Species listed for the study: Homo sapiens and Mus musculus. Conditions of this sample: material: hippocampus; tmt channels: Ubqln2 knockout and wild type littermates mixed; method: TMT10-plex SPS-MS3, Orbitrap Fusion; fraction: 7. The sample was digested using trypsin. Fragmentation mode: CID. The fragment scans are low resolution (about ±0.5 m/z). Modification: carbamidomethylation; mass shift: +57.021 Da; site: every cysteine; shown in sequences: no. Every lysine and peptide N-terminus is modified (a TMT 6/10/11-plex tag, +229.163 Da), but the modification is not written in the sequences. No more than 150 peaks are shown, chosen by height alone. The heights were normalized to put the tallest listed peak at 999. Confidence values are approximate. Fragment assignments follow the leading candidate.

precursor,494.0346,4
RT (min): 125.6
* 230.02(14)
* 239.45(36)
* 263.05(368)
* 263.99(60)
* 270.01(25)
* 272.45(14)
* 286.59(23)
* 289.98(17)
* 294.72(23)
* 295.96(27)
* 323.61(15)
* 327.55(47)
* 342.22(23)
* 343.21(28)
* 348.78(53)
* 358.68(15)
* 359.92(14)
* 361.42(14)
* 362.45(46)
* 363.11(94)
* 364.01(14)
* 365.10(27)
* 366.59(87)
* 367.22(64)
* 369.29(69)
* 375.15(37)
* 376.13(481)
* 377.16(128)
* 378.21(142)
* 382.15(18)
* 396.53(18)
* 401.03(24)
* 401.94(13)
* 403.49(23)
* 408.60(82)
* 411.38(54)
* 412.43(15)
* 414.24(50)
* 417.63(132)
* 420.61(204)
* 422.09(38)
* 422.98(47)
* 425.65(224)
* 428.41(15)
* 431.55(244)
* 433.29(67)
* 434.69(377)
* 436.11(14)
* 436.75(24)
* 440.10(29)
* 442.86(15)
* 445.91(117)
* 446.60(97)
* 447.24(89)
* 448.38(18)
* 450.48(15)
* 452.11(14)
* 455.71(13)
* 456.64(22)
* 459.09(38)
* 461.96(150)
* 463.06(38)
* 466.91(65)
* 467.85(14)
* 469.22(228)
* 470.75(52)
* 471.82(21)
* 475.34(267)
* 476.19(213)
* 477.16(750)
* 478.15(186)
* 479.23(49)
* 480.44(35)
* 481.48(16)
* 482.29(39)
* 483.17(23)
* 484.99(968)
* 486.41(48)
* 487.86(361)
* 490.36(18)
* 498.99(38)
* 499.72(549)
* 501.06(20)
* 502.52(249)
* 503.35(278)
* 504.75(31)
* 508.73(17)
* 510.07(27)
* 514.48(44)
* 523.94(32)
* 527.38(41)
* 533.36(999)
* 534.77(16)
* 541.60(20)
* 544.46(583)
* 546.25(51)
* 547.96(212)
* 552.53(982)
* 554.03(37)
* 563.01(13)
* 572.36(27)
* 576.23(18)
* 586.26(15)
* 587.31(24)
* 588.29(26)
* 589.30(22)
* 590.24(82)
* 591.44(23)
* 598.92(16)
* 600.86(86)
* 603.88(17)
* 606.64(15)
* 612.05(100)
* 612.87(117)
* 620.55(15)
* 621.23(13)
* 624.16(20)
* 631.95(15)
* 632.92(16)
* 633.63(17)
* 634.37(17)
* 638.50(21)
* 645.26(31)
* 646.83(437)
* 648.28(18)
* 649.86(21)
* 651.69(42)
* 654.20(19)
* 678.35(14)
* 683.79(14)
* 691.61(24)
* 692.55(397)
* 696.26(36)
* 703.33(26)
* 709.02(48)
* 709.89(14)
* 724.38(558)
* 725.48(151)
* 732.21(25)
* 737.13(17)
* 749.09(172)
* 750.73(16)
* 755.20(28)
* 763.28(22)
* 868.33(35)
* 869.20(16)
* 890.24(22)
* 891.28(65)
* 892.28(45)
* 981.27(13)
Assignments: y1 +K 376.13, y2 +T 477.16, y3 +L 590.24, b1 +H 367.22, b5^2 378.21, b6^2 +I 434.69, b8^2 +LI 547.96, b10^2 +EC 692.55, b11^2 +L 749.09, y8-H2O^2 600.86, y1 13C 377.16, y2 13C 478.15
Ranking:
#1 HATDTILIECLTK, high, 99%
PTMs: only the fixed ones
Elemental formula: C81[13C]8H151N19[15N]2O26S
Calculated mass: 1972.1069 Da
Explained intensity: 21%
Cleavages seen: 7 of 12
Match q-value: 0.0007
Source protein: Ankyrin-2 (Ank2, Q8C8R3)
Position in protein: 3580-3592
Organism: Mus musculus
Neutral mass: 1972.109 Da
Residues whose order the peaks leave open: A2-T5, E9-C10